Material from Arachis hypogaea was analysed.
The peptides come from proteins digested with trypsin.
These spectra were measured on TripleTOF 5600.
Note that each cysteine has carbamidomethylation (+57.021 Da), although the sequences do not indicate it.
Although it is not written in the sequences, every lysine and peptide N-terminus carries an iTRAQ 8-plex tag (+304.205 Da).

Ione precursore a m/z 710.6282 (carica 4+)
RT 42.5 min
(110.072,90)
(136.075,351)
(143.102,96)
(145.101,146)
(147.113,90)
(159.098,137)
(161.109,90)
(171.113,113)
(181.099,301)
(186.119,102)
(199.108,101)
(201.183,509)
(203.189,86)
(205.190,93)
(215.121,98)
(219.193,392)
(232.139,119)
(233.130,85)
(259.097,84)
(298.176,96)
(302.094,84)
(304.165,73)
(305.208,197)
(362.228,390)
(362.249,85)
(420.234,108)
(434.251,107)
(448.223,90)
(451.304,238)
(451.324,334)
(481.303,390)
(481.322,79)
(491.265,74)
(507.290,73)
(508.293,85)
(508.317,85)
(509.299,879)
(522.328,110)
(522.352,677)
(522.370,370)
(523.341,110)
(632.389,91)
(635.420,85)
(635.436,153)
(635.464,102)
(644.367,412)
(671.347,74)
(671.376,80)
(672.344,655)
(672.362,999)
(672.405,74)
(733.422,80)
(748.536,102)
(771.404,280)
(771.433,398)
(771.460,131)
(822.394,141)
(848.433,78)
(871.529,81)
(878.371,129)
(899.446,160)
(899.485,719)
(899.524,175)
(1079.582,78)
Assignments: 451.324 [y1], 522.352 [y2], 635.436 [y3], 748.536 [y4], 362.228 [b1], 509.299 [b2], 672.362 [b3], 771.433 [b4], 899.485 [b5], 1079.582 [b7-18], 481.303 [a2], 644.367 [a3], 171.113 [internal PT-28], 199.108 [internal PT], 298.176 [internal PTV], 302.094 [internal EDG], 136.075 [Y immonium], 305.208 [cleaved tag]
Likeliest peptide: GFYVQPTVFSNVEDGM(ox)LIAK
Match confidence: probable, 90%
Mods: oxidation on M16; Chemical formula: C116[13C]14H203N29[15N]2O37S; Monoisotopic mass: 2838.5087 Da; Error: -8.8 ppm; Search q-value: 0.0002